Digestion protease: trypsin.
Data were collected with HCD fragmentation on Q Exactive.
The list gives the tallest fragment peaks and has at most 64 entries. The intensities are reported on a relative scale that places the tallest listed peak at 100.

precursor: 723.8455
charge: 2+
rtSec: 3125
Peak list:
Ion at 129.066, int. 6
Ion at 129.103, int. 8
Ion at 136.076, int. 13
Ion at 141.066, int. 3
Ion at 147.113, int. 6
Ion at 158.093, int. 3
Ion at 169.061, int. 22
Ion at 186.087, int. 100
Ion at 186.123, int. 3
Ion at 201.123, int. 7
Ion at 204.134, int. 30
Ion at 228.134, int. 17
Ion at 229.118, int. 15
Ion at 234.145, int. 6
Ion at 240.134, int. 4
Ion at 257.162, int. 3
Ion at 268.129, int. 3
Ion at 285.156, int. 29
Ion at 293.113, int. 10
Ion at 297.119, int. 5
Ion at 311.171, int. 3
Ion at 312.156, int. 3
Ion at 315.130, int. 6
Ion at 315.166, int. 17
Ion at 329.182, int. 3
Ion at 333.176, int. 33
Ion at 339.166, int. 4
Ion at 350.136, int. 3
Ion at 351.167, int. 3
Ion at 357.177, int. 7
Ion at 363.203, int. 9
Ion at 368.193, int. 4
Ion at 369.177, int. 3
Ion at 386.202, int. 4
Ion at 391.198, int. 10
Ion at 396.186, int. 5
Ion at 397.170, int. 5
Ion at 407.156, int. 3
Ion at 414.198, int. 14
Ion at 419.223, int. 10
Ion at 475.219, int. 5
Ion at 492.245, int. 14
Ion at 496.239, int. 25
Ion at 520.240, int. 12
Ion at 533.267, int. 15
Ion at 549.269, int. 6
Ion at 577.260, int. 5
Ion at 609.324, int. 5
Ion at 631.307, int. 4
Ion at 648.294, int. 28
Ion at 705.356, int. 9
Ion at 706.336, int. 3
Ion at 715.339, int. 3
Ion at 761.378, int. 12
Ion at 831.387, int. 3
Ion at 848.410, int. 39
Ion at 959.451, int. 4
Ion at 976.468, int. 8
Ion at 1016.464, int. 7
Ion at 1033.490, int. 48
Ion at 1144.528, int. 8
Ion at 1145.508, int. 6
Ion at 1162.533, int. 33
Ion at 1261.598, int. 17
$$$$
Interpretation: GQVEGQSIDNGQSK (99%)
Mods: none; Molecular formula: C57H95N19O25; Error: +1.2 ppm; Share of listed intensity explained: 67%; Bonds covered: 11 of 13; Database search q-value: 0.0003; Neutral mass: 1445.676 Da; Residues the ladder does not order: G1-Q2, G11-Q12
Peak annotations: 147.113 (y1) | 234.145 (y2) | 419.223 (y4) | 533.267 (y5) | 648.294 (y6) | 761.378 (y7) | 848.410 (y8) | 976.468 (y9) | 1033.490 (y10) | 1162.533 (y11) | 1261.598 (y12) | 631.307 (y12 2+) | 186.087 (b2) | 285.156 (b3) | 414.198 (b4) | 129.103 (y1-H2O) | 831.387 (y8-NH3) | 1016.464 (y10-NH3) | 1144.528 (y11-H2O) | 1145.508 (y11-NH3) | 169.061 (b2-NH3) | 268.129 (b3-NH3) | 396.186 (b4-H2O) | 397.170 (b4-NH3) | 158.093 (a2) | 257.162 (a3) | 386.202 (a4) | 201.123 (int. SI) | 228.134 (int. QV) | 229.118 (int. VE) | 297.119 (int. EGQ-H2O) | 311.171 (int. QSI-H2O) | 315.130 (int. EGQ) | 329.182 (int. QSI) | 339.166 (int. QVE-H2O) | 357.177 (int. QVE)